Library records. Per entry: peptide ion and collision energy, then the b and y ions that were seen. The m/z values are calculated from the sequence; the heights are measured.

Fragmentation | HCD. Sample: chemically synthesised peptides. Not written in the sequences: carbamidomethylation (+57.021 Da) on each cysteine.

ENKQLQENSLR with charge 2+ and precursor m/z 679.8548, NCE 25
175.119:190 (y(1)), 244.093:70 (b(2)),
288.203:60 (y(2)), 371.198:40 (b(6)^2),
372.188:130 (b(3)), 375.235:130 (y(3)),
489.278:260 (y(4)), 500.246:310 (b(4)),
558.312:859 (y(9)^2), 613.330:140 (b(5)),
615.333:659 (y(10)^2), 618.321:380 (y(5)),
741.389:70 (b(6)), 746.379:739 (y(6)),
859.463:929 (y(7)), 870.432:40 (b(7)),
984.474:40 (b(8)), 987.522:999 (y(8)),
1115.617:90 (y(9))

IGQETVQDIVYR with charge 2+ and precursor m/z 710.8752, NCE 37
171.113:200 (b(2)), 175.119:539 (y(1)),
299.171:360 (b(3)), 338.182:420 (y(2)),
437.251:420 (y(3)), 550.335:999 (y(4)),
665.362:529 (y(5)), 793.420:909 (y(6)),
871.416:10 (b(8)), 892.489:569 (y(7)),
993.536:789 (y(8)), 1122.579:509 (y(9)),
1250.638:30 (y(10)), 1307.659:260 (y(11))

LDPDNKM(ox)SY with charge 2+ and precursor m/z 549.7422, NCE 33
182.081:170 (y(1)), 229.118:200 (b(2)),
269.113:110 (y(2)), 416.149:40 (y(3)),
435.687:999 (y(7)^2), 493.200:30 (y(8)^2),
544.244:50 (y(4)), 658.286:140 (y(5)),
773.313:180 (y(6)), 870.366:340 (y(7)),
985.393:30 (y(8))

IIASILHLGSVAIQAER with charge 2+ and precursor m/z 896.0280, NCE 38
175.119:200 (y(1)), 227.175:360 (b(2)),
298.213:170 (b(3)), 304.162:10 (y(2)),
375.199:50 (y(3)), 385.245:290 (b(4)),
498.329:140 (b(5)), 503.257:70 (y(4)),
522.296:60 (y(10)^2), 590.825:130 (y(11)^2),
611.413:30 (b(6)), 616.341:50 (y(5)),
647.367:10 (y(12)^2), 687.378:110 (y(6)),
748.472:100 (b(7)), 782.944:20 (y(15)^2),
786.447:70 (y(7)), 861.556:30 (b(8)),
873.479:110 (y(8)), 930.500:999 (y(9)),
1043.584:659 (y(10)), 1180.643:549 (y(11)),
1293.727:280 (y(12)), 1406.811:30 (y(13)),
1493.844:30 (y(14)), 1564.881:60 (y(15))

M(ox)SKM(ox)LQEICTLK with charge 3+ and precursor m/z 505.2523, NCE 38
147.113:649 (y(1)), 235.075:70 (b(2)),
255.606:50 (b(4)^2), 260.197:380 (y(2)),
312.148:70 (b(5)^2), 361.245:370 (y(3)),
363.170:240 (b(3)), 376.177:50 (b(6)^2),
382.205:40 (y(6)^2), 440.699:30 (b(7)^2),
510.205:200 (b(4)), 521.275:999 (y(4)),
623.289:110 (b(5)), 634.359:529 (y(5)),
640.341:50 (y(10)^2), 683.857:30 (y(11)^2),
751.348:20 (b(6)), 763.402:559 (y(6)),
880.390:50 (b(7)), 891.460:110 (y(7)),
1004.544:90 (y(8))

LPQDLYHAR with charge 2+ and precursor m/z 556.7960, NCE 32
175.119:40 (y(1)), 211.144:40 (b(2)),
246.156:40 (y(2)), 383.215:70 (y(3)),
451.728:50 (y(7)^2), 454.230:50 (b(4)),
500.254:999 (y(8)^2), 546.278:110 (y(4)),
659.362:120 (y(5)), 774.389:270 (y(6)),
902.448:260 (y(7)), 999.501:70 (y(8))

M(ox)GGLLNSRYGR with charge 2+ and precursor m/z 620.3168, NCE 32
175.119:999 (y(1)), 205.064:500 (b(2)),
262.086:999 (b(3)), 395.204:999 (y(3)),
546.799:999 (y(10)^2)

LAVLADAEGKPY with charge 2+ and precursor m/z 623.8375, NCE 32
182.081:190 (y(1)), 185.128:999 (b(2)),
279.134:619 (y(2)), 284.197:739 (b(3)),
397.281:80 (b(4)), 407.229:70 (y(3)),
464.250:160 (y(4)), 468.318:30 (b(5)),
482.243:40 (y(9)^2), 583.345:30 (b(6)),
593.293:80 (y(5)), 654.382:20 (b(7)),
664.330:130 (y(6)), 779.357:200 (y(7)),
783.425:10 (b(8)), 850.394:390 (y(8)),
963.478:240 (y(9)), 968.541:10 (b(10)),
1062.547:110 (y(10)), 1133.584:70 (y(11))

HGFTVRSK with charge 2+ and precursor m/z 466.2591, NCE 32
147.113:170 (y(1)), 195.088:440 (b(2)),
234.145:30 (y(2)), 342.156:60 (b(3)),
349.690:50 (b(6)^2), 393.206:100 (b(7)^2),
397.730:20 (y(7)^2), 489.314:50 (y(4)),
542.272:10 (b(5)), 590.362:170 (y(5)),
737.430:390 (y(6)), 785.405:40 (b(7)),
794.452:999 (y(7))

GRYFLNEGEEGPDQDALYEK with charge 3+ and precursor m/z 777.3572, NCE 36
147.113:519 (y(1)), 214.130:220 (b(2)),
276.155:579 (y(2)), 376.198:40 (b(6)^2),
377.193:120 (b(3)), 439.219:999 (y(3)),
440.719:90 (b(7)^2), 524.262:480 (b(4)),
539.756:380 (y(9)^2), 552.303:460 (y(4)),
568.267:110 (y(10)^2), 623.340:500 (y(5)),
637.346:579 (b(5)), 697.310:100 (y(12)^2),
738.367:569 (y(6)), 751.389:809 (b(6)),
866.425:310 (y(7)), 880.431:599 (b(7)),
937.453:639 (b(8)), 981.452:380 (y(8)),
1066.495:749 (b(9)), 1078.505:440 (y(9)),
1135.527:390 (y(10)), 1195.538:360 (b(10)),
1252.559:300 (b(11)), 1264.569:80 (y(11))

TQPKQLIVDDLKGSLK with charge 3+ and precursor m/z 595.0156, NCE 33
147.113:260 (y(1)), 228.134:10 (b(4)^2),
230.114:999 (b(2)), 260.197:80 (y(2)),
266.676:20 (y(5)^2), 292.164:10 (b(5)^2),
323.218:170 (y(6)^2), 327.166:10 (b(3)),
347.229:40 (y(3)), 348.706:100 (b(6)^2),
380.732:90 (y(7)^2), 404.250:350 (y(4)),
405.248:80 (b(7)^2), 438.245:120 (y(8)^2),
455.261:30 (b(4)), 487.779:150 (y(9)^2),
532.345:250 (y(5)), 544.322:40 (y(10)^2),
583.320:140 (b(5)), 600.864:30 (y(11)^2),
645.429:200 (y(6)), 664.893:90 (y(12)^2),
696.404:320 (b(6)), 728.940:150 (y(13)^2),
760.456:210 (y(7)), 777.467:789 (y(14)^2),
809.488:90 (b(7)), 875.483:529 (y(8)),
974.552:569 (y(9)), 1023.583:20 (b(9)),
1087.636:210 (y(10)), 1138.610:30 (b(10)),
1200.720:150 (y(11)), 1328.778:100 (y(12))

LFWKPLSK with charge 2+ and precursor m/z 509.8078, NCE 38
147.113:160 (y(1)), 234.145:310 (y(2)),
261.160:60 (b(2)), 347.229:60 (y(3)),
379.732:20 (y(6)^2), 444.282:999 (y(4)),
453.266:50 (y(7)^2), 572.377:220 (y(5)),
672.387:20 (b(5)), 758.456:160 (y(6)),
905.524:50 (y(7))

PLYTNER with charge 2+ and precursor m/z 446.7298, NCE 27
175.119:30 (y(1)), 211.144:220 (b(2)),
374.207:20 (b(3)), 418.204:30 (y(3)),
519.252:180 (y(4)), 682.315:999 (y(5)),
795.400:420 (y(6))

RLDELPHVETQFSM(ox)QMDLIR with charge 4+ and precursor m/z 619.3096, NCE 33
175.119:621 (y(1)), 288.203:244 (y(2)),
385.219:133 (b(3)), 397.544:67 (b(10)^3),
401.287:466 (y(3)), 431.233:733 (b(7)^2),
461.728:67 (y(7)^2), 480.767:311 (b(8)^2),
514.262:311 (b(4)), 516.314:910 (y(4)),
545.288:621 (b(9)^2), 595.812:621 (b(10)^2),
627.346:799 (b(5)), 647.354:777 (y(5)),
659.841:999 (b(11)^2), 733.375:422 (b(12)^2),
775.413:733 (y(6)), 776.891:133 (b(13)^2),
861.458:222 (b(7)), 922.448:178 (y(7)),
960.526:222 (b(8)), 1009.481:67 (y(8)),
1089.569:133 (b(9))